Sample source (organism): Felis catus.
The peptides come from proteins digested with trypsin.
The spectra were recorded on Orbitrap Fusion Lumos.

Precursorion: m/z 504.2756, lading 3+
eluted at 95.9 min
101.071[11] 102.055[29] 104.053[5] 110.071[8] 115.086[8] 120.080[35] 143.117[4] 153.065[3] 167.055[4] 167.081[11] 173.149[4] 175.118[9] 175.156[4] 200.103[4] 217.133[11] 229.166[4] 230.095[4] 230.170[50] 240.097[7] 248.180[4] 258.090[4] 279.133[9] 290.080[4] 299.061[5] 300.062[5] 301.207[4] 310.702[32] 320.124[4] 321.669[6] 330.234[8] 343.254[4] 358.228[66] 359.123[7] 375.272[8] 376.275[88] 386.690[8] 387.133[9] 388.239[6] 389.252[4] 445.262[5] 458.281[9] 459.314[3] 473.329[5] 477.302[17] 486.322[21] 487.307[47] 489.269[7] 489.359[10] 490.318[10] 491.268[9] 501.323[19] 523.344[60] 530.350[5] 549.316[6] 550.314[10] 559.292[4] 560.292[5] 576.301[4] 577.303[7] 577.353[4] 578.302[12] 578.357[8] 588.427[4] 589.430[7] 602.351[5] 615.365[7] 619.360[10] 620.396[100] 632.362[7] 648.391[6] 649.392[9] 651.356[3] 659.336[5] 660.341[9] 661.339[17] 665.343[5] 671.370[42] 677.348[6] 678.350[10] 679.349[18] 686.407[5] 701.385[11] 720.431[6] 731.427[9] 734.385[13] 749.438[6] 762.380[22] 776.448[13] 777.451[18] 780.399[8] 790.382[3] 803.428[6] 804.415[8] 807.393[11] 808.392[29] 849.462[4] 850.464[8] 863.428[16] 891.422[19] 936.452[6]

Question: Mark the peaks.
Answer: [(101.071, "immonium Q"), (102.055, "immonium E"), (120.080, "immonium F"), (230.170, "whole tag"), (310.702, "y3^2"), (330.234, "a1"), (358.228, "b1"), (376.275, "y1"), (387.133, "int. PC[+57.0215]E"), (477.302, "a2"), (523.344, "y2"), (577.303, "y7^2"), (602.351, "b3"), (620.396, "y3"), (731.427, "y4-H2O"), (734.385, "a4"), (749.438, "y4"), (762.380, "b4"), (863.428, "a5"), (891.422, "b5")]

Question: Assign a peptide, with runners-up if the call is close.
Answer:
- [+229.1629]-QFPC[+57.0215]EPFK[+229.1629] [99%]

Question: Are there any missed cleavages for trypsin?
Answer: Zero.